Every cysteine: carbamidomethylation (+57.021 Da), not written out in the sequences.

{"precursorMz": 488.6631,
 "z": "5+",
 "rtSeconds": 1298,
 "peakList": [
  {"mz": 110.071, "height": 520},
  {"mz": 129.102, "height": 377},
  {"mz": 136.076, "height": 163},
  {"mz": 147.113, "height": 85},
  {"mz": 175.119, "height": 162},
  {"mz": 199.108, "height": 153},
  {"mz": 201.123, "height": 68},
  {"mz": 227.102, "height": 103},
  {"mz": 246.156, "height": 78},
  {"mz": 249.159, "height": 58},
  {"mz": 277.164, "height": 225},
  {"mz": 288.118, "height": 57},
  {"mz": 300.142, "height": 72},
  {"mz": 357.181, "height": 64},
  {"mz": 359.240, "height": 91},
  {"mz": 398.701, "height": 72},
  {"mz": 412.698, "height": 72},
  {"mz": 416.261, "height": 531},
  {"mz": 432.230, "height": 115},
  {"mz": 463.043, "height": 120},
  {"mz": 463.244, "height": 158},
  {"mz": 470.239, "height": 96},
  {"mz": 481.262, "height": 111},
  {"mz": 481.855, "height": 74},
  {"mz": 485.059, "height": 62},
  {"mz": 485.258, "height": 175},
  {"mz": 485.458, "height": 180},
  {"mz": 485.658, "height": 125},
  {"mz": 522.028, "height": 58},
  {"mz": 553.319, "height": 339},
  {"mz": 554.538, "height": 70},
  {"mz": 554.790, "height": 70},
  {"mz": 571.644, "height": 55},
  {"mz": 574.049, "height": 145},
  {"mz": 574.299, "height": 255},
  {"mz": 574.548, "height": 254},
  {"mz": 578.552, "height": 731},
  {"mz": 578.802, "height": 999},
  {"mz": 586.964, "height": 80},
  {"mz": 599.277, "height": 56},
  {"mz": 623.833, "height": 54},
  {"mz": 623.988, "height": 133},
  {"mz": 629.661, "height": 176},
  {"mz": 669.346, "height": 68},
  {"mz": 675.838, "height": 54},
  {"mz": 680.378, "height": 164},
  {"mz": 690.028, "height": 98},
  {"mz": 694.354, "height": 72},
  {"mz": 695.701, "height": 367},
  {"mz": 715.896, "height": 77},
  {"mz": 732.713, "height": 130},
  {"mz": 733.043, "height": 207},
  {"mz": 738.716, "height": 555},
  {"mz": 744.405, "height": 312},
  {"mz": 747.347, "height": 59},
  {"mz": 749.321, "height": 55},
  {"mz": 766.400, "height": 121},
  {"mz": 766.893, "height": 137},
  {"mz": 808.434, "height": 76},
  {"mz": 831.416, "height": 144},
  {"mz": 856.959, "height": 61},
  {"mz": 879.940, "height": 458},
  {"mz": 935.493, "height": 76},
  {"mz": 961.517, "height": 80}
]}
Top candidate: KPESREPQGALERPPVDHGLAR
Assignment confidence: 0.99
Theoretical neutral mass: 2438.2779 Da
Error: +0.5 ppm
Intensity explained: 48%
Protein: 2-oxoadipate dehydrogenase complex component E1 (DHTKD1, Q96HY7)
Protein positions: 37-58
Taxon: Homo sapiens
Fragment assignments:
175.119,y1+
246.156,y2+
359.240,y3+
416.261,y4+
553.319,y5+
277.164,y5++
961.517,y9+
481.262,y9++
623.833,y11++
680.378,y12++
715.896,y13++
744.405,y14++
808.434,y15++
856.959,y16++
571.644,y16+++
695.701,y19+++
738.716,y20+++
463.043,y21^5
629.661,b17+++
694.354,b19+++
485.059,p-H2O^5
485.258,p-NH3^5
199.108,internal PE-CO
227.102,internal PE
599.277,internal PESRE
110.071,immonium H
463.244,y21^5 isotope
485.458,p-NH3^5 isotope
485.658,p-NH3^5 2nd isotope

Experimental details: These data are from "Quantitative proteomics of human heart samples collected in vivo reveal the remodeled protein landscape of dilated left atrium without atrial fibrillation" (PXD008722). In terms of species, the sample is from Homo sapiens. Experimental condition: material: right atrium biopsy; clinical group: mitral valve regurgitation; fraction: 4. Protein cleavage by trypsin. Measured on Q Exactive (HCD).